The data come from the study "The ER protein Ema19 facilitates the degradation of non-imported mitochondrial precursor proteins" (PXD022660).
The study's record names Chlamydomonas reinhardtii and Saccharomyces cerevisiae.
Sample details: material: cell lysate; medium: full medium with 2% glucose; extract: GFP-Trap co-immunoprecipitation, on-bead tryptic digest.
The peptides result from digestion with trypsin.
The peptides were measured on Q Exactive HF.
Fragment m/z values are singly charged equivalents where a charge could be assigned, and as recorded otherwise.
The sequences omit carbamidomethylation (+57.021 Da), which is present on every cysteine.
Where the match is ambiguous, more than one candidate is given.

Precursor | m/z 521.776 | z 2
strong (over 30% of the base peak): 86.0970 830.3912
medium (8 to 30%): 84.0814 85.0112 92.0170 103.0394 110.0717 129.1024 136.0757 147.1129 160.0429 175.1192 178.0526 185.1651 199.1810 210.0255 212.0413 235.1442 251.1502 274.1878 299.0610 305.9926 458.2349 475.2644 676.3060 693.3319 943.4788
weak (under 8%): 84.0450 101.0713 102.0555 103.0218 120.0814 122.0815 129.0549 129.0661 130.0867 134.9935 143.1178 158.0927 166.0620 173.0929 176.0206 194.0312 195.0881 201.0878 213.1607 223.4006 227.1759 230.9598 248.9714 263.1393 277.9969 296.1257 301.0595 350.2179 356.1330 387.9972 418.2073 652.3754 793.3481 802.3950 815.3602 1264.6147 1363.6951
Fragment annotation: y(1)+ 175.1192 | y(4)+ 475.2644 | y(5)+ 693.3319 | y(6)+ 830.3912 | y(7)+ 943.4788 | b(2)+ 213.1607 | b(3)+ 350.2179 | y(1)-NH3+ 158.0927 | y(4)-NH3+ 458.2349 | y(5)-NH3+ 676.3060 | a(2)+ 185.1651 | int. AT 173.0929 | int. IH 251.1502 | int. HW(diox) 356.1330 | Q-NH3 immonium 84.0450 | L/I immonium 86.0970 | Q immonium 101.0713 | H immonium 110.0717
Sequence: VIHW(diox)QATR (90%)
Matched intensity: 48% | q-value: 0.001 | Source protein: ATP-dependent 6-phosphofructokinase subunit beta (PFK2, P16862) | Location: 939-946 | Order taken from the database: Q5-T7